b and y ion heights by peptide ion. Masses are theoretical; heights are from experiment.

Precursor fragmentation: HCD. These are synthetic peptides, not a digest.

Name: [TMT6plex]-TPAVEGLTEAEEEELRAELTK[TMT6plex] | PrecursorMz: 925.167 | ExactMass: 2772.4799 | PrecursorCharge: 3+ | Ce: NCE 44
m/z	rel_int	assignment
331.218	100	b1
376.276	49	y1
477.323	30	y2
499.308	51	b3
530.340	11	y7(2+)
590.407	23	y3
594.861	4	y8(2+)
598.376	28	b4
659.382	4	y9(2+)
719.450	17	y4
723.904	4	y10(2+)
727.419	24	b5
784.440	34	b6
790.487	25	y5
823.944	7	y12(2+)
897.524	13	b7
938.989	3	y14(2+)
946.588	5	y6
998.572	5	b8
1024.042	5	y16(2+)
1059.672	11	y7
1127.615	6	b9
1188.715	4	y8
1198.652	3	b10
1222.142	3	y20(2+)
1317.758	4	y9
1327.694	4	b11
1446.800	5	y10
1646.880	8	y12
1876.970	4	y14

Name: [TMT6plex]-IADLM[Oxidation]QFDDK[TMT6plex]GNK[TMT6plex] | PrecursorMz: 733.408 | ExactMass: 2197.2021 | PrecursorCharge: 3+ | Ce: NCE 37
m/z	rel_int	assignment
343.254	36	b1
376.276	13	y1
414.291	20	b2
452.803	100	y4(2+)
490.319	8	y2
510.316	66	y5(2+)
529.318	91	b3
547.340	24	y3
567.830	9	y6(2+)
641.364	10	y7(2+)
642.402	24	b4
705.393	11	y8(2+)
778.911	2	y9(2+)
789.438	4	b5
826.442	3	b10(2+)
835.453	5	y10(2+)
854.953	1	b11(2+)
892.966	2	y11(2+)
904.598	8	y4
911.974	4	b12(2+)
917.496	2	b6
928.485	5	y12(2+)
1019.625	6	y5
1064.565	1	b7
1134.652	8	y6
1179.592	4	b8
1281.720	6	y7
1294.619	5	b9
1409.779	2	y8
1822.941	5	b12

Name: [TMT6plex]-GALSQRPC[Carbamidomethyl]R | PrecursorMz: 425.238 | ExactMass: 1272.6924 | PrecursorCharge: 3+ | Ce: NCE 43
m/z	rel_int	assignment
175.119	49	y1
216.605	4	y3(2+)
287.192	28	b1
335.150	10	y2
358.229	100	b2
402.201	3	y6(2+)
421.756	8	b6(2+)
432.202	68	y3
458.743	5	y7(2+)
471.313	45	b3
494.261	3	y8(2+)
686.403	3	b5

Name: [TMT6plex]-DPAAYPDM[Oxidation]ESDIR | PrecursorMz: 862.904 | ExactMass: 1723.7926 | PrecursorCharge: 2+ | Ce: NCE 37
m/z	rel_int	assignment
175.119	19	y1
288.203	100	y2
345.197	77	b1
403.230	1	y3
442.250	4	b2
490.262	7	y4
513.287	14	b3
584.324	36	b4
619.305	3	y5
747.387	36	b5
766.340	4	y6
959.467	13	b7
978.420	3	y8
1380.610	4	y12
1437.604	1	b11

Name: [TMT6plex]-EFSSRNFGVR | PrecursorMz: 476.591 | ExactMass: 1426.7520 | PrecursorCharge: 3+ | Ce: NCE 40
m/z	rel_int	assignment
175.119	100	y1
274.187	6	y2
331.209	45	y3
359.213	61	b1
374.714	2	y6(2+)
418.230	4	y7(2+)
418.727	20	b5(2+)
461.746	15	y8(2+)
475.748	23	b6(2+)
478.277	38	y4
506.281	43	b2
535.281	38	y9(2+)
549.282	8	b7(2+)
577.793	33	b8(2+)
592.320	38	y5
593.313	45	b3
627.327	10	b9(2+)
680.345	17	b4
836.446	2	b5
1154.579	2	b8

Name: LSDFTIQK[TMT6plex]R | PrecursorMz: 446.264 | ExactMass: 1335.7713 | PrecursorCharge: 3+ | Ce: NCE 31
m/z	rel_int	assignment
175.119	6	y1
201.123	6	b2
316.150	1	b3
387.263	3	y4(2+)
437.787	9	y5(2+)
511.321	32	y6(2+)
568.835	61	y7(2+)
612.351	100	y8(2+)

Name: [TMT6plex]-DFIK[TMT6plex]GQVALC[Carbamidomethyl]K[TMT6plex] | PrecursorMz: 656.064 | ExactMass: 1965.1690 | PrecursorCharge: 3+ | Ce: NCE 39
m/z	rel_int	assignment
345.197	100	b1
376.276	83	y1
481.807	12	b4(2+)
492.266	36	b2
510.318	13	b5(2+)
536.306	34	y2
574.347	63	b6(2+)
605.350	20	b3
623.882	45	b7(2+)
649.390	30	y3
659.400	33	b8(2+)
681.421	12	y8(2+)
715.942	9	b9(2+)
720.428	44	y4
811.497	19	y10(2+)
819.496	18	y5
962.608	6	b4
1004.576	23	y7
1147.688	7	b6

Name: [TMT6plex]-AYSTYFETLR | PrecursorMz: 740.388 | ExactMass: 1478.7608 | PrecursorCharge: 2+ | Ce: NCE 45
m/z	rel_int	assignment
175.119	39	y1
288.203	32	y2
301.207	100	b1
389.251	45	y3
464.271	49	b2
551.303	93	b3
652.350	30	b4
665.362	5	y5
815.414	18	b5
828.425	7	y6
962.482	11	b6
1016.505	8	y8
1091.525	5	b7
1179.568	4	y9

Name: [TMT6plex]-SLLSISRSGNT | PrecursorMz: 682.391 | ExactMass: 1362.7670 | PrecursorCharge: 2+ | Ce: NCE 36
m/z	rel_int	assignment
120.066	5	y1
234.108	8	y2
317.202	100	b1
430.286	86	b2
493.813	59	b7(2+)
534.263	12	y5
543.370	83	b3
565.840	15	b9(2+)
621.295	17	y6
622.862	93	b10(2+)
630.402	93	b4
734.379	17	y7
743.486	60	b5
821.411	63	y8
830.518	35	b6
934.495	57	y9
1047.579	41	y10